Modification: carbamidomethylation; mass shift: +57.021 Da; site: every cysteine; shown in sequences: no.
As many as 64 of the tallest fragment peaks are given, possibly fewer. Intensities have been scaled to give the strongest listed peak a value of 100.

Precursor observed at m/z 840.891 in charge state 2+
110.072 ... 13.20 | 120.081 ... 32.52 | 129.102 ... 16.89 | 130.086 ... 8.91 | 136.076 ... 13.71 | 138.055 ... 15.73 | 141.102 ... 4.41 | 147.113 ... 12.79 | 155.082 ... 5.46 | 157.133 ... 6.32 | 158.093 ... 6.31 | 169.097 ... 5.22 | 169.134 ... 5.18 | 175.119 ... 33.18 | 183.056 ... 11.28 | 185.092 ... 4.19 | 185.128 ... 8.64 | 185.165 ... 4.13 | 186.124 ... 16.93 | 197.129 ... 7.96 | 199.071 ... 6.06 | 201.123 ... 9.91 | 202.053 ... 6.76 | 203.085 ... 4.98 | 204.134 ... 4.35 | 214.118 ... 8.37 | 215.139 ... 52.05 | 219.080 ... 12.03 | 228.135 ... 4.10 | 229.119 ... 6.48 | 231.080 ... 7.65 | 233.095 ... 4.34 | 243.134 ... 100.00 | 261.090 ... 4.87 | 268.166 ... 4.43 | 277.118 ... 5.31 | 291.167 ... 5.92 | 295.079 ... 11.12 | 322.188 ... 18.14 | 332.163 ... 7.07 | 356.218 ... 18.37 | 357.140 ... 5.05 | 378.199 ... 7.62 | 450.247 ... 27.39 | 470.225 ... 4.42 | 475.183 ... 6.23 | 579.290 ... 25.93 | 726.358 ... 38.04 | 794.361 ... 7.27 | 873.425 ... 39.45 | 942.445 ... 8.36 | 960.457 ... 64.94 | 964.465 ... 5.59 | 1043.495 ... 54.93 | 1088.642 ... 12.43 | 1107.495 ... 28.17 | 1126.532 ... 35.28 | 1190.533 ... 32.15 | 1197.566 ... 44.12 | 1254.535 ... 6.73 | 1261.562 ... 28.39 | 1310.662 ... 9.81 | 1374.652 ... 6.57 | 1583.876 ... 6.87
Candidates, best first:
1. LELAM(+15.99)M(+15.99)SFFEQFR [confident]
Molecular formula: C76H113N17O22S2
Calculated mass: 1679.7688 Da
Matched intensity: 65%
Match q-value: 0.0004
Stretches of unproven order: L1-E2
Peak identities: 120.081 (imm(F)), 157.133 (int LA-CO), 158.093 (y1-NH3), 175.119 (y1), 185.128 (int LA), 215.139 (a2), 219.080 (int AM(+15.99)), 243.134 (b2), 277.118 (int FE), 295.079 (int M(+15.99)M(+15.99)), 322.188 (y2), 332.163 (int LAM(+15.99)), 356.218 (b3), 450.247 (y3), 579.290 (y4), 726.358 (y5), 873.425 (y6), 942.445 (y7-H2O), 960.457 (y7), 1043.495 (y8-CH4SO), 1107.495 (y8), 1190.533 (y9-CH4SO), 1254.535 (y9), 1261.562 (y10-CH4SO), 1374.652 (y11-CH4SO)

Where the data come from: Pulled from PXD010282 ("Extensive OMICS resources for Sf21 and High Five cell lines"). The study's record names Spodoptera frugiperda and Trichoplusia ni. Experimental condition: strain: Sf21; material: cells; extract: tryptic peptides, high pH reversed-phase prefractionated; method: MaxQuant Andromeda peak list, HCD FTMS. Proteolysis: trypsin. Processing: isotope clusters collapsed and converted to charge 1; other peaks left as measured.